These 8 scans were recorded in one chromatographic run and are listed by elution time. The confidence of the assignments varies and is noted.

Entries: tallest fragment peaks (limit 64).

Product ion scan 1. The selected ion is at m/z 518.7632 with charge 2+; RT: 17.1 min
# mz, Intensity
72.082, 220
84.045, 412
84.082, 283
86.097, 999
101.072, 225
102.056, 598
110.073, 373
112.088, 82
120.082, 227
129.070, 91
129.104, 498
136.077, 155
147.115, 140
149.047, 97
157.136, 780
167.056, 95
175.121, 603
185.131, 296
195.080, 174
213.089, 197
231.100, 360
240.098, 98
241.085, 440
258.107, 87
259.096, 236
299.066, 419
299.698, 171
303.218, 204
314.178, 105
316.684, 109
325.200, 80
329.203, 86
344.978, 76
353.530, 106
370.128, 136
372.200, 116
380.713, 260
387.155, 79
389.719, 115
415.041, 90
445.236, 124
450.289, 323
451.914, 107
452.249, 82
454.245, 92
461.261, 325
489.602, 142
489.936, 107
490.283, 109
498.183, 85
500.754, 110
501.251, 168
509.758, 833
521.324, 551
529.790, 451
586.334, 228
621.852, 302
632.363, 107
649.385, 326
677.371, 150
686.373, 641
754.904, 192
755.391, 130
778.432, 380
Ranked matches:
#1 EEEQAFKR (99%)
Modified residues: none | Error: +12.8 ppm | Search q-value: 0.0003
Assigned peaks: Imm-E-H2O = 84.045; Imm-K-NH3 = 84.082; Imm-Q = 101.072; a1 = 102.056; Imm-R-NH3 = 112.088; Imm-F = 120.082; y1 = 175.121; a2 = 231.100; b2-H2O = 241.085; b2 = 259.096; y2 = 303.218; y5-NH3++ = 316.684; y5++ = 325.200; b3-H2O = 370.128; y6-H2O++ = 380.713; int EEQ = 387.155; y6++ = 389.719; y7-H2O++ = 445.236; y3 = 450.289; y7++ = 454.245; b4-H2O = 498.183; precursor-H2O++ = 509.758; y4 = 521.324; y5-NH3 = 632.363; y5 = 649.385; y6 = 778.432

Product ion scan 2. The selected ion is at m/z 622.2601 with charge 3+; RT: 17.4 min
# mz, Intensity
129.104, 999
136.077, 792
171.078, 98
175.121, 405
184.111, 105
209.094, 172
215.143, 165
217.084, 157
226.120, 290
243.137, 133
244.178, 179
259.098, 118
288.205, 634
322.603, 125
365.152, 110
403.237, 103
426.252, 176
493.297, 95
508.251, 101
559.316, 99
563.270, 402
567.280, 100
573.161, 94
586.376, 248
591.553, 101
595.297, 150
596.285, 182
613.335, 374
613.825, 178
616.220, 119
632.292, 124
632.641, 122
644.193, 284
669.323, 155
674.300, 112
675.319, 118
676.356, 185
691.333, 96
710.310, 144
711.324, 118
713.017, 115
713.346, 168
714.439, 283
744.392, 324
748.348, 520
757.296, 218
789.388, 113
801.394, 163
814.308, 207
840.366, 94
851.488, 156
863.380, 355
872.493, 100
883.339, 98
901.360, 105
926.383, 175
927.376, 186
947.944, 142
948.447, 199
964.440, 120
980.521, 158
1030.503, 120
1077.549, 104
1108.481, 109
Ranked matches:
#1 C[Carbamidomethyl]DC[Carbamidomethyl]HALGSTN[Deamidated]GQC[Carbamidomethyl]DIR (40%)
Assigned peaks: y1 = 175.121; y2 = 288.205; b5++ = 322.603; y3 = 403.237; y4 = 563.270; b4 = 573.161; b5 = 644.193; y5-NH3 = 674.300; y5 = 691.333; y6 = 748.348; b7 = 814.308; y7 = 863.380; b8-H2O = 883.339; y8 = 964.440; y10 = 1108.481

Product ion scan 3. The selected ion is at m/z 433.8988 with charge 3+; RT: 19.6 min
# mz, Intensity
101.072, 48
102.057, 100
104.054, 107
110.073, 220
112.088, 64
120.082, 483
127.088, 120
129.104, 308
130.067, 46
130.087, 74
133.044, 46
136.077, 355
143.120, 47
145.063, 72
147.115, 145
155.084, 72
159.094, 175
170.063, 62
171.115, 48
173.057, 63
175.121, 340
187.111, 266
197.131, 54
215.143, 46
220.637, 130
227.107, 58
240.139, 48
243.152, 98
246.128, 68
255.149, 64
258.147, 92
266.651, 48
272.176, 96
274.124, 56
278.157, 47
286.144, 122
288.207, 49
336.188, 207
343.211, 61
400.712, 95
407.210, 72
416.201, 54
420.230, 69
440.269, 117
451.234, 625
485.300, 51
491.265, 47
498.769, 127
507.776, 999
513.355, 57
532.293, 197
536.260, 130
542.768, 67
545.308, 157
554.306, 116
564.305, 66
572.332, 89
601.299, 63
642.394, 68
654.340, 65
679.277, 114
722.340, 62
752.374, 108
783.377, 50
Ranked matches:
#1 DGILTEGEGPRR (99%)
Modified residues: none | Error: +12.8 ppm | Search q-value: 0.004
Assigned peaks: Imm-E = 102.057; Imm-R-NH3 = 112.088; a2 = 145.063; b2 = 173.057; y1 = 175.121; y4++ = 243.152; a3 = 258.147; b3 = 286.144; y6++ = 336.188; y7++ = 400.712; y8++ = 451.234; y4 = 485.300; y9-H2O++ = 498.769; y9++ = 507.776; y6-NH3 = 654.340; y7-NH3 = 783.377

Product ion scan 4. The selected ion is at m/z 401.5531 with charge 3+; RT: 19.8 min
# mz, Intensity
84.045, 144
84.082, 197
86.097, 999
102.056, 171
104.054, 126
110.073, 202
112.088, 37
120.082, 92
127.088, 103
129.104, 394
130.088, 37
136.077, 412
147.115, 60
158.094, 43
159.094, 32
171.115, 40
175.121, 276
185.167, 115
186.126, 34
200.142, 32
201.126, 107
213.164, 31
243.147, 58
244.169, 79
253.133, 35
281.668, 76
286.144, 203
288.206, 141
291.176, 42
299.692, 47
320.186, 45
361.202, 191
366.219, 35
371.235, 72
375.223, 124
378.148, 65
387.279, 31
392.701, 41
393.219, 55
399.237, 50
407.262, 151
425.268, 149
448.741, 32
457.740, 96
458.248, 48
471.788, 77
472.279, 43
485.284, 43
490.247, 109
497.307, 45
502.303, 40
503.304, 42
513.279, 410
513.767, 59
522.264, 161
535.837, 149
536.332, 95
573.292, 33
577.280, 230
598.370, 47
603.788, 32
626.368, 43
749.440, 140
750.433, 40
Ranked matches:
#1 IRENISEWR (99%)
Modified residues: none | Error: +14.2 ppm | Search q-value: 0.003
Assigned peaks: Imm-E-H2O = 84.045; Imm-L/I = 86.097; Imm-E = 102.056; Imm-R-NH3 = 112.088; b2-NH3++ = 127.088; y1-NH3 = 158.094; Imm-W = 159.094; y1 = 175.121; y2 = 361.202; b3 = 399.237; y3 = 490.247; b4 = 513.279; y4 = 577.280; a5 = 598.370; b5 = 626.368

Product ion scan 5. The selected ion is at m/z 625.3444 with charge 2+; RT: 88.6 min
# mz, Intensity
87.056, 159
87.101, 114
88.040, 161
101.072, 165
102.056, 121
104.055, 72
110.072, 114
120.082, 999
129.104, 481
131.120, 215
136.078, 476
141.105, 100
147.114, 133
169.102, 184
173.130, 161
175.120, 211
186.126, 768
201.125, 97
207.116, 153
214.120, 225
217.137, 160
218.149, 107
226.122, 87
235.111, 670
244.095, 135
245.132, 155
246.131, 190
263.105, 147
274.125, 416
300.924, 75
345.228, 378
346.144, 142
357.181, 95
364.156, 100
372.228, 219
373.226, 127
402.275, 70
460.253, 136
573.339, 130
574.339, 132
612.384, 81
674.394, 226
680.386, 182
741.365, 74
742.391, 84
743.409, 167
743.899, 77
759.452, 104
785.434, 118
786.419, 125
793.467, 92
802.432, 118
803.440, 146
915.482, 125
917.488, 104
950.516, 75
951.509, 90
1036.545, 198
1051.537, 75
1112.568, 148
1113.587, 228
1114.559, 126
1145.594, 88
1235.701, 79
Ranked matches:
#1 NVNEIFMAIAK (85%)
Modified residues: none | Error: +16.5 ppm | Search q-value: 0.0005
Assigned peaks: a1 = 87.056; Imm-E = 102.056; Imm-M = 104.055; Imm-F = 120.082; y1-H2O = 129.104; y1 = 147.114; a2 = 186.126; y2-NH3 = 201.125; b2 = 214.120; y2 = 218.149; int NEI = 357.181; y4 = 402.275; y6 = 680.386; y7 = 793.467

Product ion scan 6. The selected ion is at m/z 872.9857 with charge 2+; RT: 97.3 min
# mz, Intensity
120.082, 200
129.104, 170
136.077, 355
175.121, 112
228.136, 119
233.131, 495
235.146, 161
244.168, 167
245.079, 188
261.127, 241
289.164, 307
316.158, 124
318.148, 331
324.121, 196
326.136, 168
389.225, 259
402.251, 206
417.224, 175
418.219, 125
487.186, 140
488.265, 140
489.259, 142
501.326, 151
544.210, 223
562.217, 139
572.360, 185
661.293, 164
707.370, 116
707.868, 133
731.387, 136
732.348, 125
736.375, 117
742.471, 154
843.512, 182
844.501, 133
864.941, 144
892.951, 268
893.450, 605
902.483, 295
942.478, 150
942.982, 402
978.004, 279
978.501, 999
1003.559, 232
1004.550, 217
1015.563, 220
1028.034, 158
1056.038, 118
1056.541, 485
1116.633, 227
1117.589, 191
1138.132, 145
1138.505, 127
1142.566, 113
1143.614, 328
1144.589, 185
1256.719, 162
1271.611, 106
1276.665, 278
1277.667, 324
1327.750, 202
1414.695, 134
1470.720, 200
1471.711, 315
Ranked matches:
#1 GGFGVAIQLGESGLVAGGR (90%)
Modified residues: none | Error: +17.2 ppm | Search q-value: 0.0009
Assigned peaks: Imm-F = 120.082; y1 = 175.121; y3 = 289.164; b5 = 418.219; b6 = 489.259; y6 = 572.360; y10 = 902.483; y11 = 1015.563; y12 = 1143.614; y13 = 1256.719; y14 = 1327.750

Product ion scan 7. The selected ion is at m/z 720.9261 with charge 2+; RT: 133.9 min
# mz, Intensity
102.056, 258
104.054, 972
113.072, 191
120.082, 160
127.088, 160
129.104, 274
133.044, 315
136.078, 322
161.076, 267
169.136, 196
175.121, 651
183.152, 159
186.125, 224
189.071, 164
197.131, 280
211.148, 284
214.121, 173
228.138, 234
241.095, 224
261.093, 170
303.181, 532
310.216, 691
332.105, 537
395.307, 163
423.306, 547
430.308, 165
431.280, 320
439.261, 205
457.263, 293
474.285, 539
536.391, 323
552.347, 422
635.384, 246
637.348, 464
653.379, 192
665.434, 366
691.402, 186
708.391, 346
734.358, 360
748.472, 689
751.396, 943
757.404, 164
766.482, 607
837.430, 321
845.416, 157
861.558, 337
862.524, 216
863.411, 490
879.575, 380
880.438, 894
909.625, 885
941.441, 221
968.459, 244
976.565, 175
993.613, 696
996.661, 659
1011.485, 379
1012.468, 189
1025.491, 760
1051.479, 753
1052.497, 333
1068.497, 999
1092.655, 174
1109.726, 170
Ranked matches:
#1 GNC[Carbamidomethyl]LSPAVIVGLLK (80%)
Assigned peaks: y1-H2O = 129.104; Imm-C(cam) = 133.044; b3 = 332.105; y4 = 430.308; y12++ = 635.384; y9 = 909.625; y10 = 996.661; y11 = 1109.726

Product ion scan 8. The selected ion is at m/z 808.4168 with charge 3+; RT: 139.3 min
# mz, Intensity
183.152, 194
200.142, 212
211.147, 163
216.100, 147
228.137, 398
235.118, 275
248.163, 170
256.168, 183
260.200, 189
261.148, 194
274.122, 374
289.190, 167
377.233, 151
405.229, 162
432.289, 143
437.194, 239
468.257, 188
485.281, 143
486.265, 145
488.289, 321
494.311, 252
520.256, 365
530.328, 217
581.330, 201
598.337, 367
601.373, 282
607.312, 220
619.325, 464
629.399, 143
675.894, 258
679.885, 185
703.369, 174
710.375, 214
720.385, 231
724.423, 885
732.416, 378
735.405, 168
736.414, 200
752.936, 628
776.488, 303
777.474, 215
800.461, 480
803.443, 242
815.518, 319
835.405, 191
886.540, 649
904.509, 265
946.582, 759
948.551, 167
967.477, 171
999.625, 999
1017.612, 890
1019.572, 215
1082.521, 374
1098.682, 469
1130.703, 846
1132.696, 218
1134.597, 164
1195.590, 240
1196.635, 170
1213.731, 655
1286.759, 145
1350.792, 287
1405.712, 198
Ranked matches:
#1 ASDVLENAFAPLLDEQYDLATK (90%)
Modified residues: none | Error: +15.7 ppm | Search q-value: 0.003
Assigned peaks: y2 = 248.163; y4 = 432.289; b5 = 486.265; y12++ = 703.369; y6 = 710.375; y8 = 967.477; y9 = 1082.521; y10 = 1195.590; y12 = 1405.712

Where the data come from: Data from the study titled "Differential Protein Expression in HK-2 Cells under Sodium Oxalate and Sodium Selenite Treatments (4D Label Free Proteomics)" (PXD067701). Sample source (organism): Homo sapiens. Urea lysis, FASP trypsin digestion; nanoLC (EASY nLC 1200, 30 cm C18, 150 min gradient) on Q Exactive HF-X, data-dependent acquisition, HCD top 60. Conditions of this sample: strain: HK-2; material: cells. Digestion: trypsin. Note that fragmentation was by HCD.